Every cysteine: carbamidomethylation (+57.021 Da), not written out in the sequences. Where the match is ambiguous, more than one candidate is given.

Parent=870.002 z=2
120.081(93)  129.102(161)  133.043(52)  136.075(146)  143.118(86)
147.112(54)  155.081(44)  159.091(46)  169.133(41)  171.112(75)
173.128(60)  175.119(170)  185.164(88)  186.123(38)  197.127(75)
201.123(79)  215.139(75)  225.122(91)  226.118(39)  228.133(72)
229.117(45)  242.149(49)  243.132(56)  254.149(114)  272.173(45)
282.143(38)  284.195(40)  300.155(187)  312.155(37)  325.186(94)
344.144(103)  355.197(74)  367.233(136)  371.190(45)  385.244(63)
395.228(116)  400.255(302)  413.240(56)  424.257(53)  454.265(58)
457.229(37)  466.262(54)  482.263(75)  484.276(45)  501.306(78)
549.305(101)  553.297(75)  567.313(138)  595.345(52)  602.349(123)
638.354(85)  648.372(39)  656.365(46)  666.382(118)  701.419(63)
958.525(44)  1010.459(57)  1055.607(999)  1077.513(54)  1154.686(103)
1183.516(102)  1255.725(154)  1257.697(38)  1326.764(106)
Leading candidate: ELGLATVPSAVVTTPGVK, 99%
Monoisotopic mass: 1737.9877 Da; Matched intensity: 65%; Bonds covered: 11 of 17; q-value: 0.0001; Residues the ladder does not order: E1-L2, P8-V11, P15-V17
Interpreted peaks:
y1 +K 147.112
y4 +PGV 400.255
y5 +T 501.306
y6 +T 602.349
y7 +V 701.419
y11 1055.607
y12 +V 1154.686
y13 +T 1255.725
y14 +A 1326.764
b2 +EL 243.132
b3 +G 300.155
b4 +L 413.240
b5 +A 484.276
y1-H2O 129.102
b2-H2O 225.122
b3-H2O 282.143
b4-H2O 395.228
b5-H2O 466.262
b6-H2O 567.313
b7-H2O 666.382
a2 215.139
a4 385.244
internal LG-CO 143.118
internal PG 155.081
internal VP-CO 169.133
internal LG 171.112
internal TV-CO 173.128
internal VP 197.127
internal TV 201.123
internal GLA 242.149
internal PGV 254.149
internal LGL 284.195
internal VPSA 355.197
internal PSAVV 454.265

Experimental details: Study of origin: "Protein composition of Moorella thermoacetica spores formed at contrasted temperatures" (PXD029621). Source species: Moorella thermoacetica ATCC 39073. Recorded for this sample: strain: ATCC 39073; material: spores; treatment: sporulation at 55 °C; medium: meat liver agar; extract: total spore protein extract. Proteins were digested with trypsin. Note that the data were acquired on Exactive Plus with HCD fragmentation.